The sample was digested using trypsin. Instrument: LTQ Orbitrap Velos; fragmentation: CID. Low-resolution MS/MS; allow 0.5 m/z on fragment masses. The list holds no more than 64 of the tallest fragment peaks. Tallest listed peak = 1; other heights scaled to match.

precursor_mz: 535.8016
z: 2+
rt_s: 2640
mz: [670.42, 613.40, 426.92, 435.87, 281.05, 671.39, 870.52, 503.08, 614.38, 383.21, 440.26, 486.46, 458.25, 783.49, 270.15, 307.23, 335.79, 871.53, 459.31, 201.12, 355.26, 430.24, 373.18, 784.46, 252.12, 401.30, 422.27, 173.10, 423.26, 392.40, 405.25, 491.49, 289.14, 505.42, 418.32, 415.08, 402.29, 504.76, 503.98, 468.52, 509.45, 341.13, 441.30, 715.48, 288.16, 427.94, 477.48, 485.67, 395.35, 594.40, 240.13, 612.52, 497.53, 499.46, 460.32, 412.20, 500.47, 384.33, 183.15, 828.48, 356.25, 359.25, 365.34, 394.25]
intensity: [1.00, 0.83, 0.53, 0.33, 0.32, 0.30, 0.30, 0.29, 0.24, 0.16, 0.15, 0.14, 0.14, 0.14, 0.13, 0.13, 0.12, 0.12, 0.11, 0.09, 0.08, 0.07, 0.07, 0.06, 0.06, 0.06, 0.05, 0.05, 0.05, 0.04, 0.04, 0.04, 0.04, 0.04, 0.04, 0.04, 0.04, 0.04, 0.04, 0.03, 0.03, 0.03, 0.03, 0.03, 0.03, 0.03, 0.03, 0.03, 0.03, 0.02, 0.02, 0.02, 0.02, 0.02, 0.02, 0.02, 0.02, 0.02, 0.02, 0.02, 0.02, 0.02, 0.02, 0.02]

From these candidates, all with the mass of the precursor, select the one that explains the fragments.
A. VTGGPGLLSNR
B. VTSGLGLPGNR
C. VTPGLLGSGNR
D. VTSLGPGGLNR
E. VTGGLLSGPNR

D, that is, VTSLGPGGLNR. Matched b and y ions: 6 for A, 11 for B, 7 for C, 17 for D and 6 for E.

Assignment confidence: confident
Peak labels:
670.42 → y7
613.40 → y6
426.92 → y9-H2O 2+
435.87 → y9 2+
671.39 → y7 13C
870.52 → y9
614.38 → y6 13C
383.21 → b4-H2O
440.26 → b5-H2O
486.46 → y10 2+
458.25 → b5
783.49 → y8
270.15 → b3-H2O
307.23 → y6 2+
335.79 → y7 2+
871.53 → y9 13C
459.31 → y4
201.12 → b2
373.18 → a4
784.46 → y8 13C
401.30 → b4
173.10 → a2
289.14 → y2
402.29 → y3
288.16 → b3
594.40 → b7-H2O
460.32 → y4 13C
183.15 → b2-H2O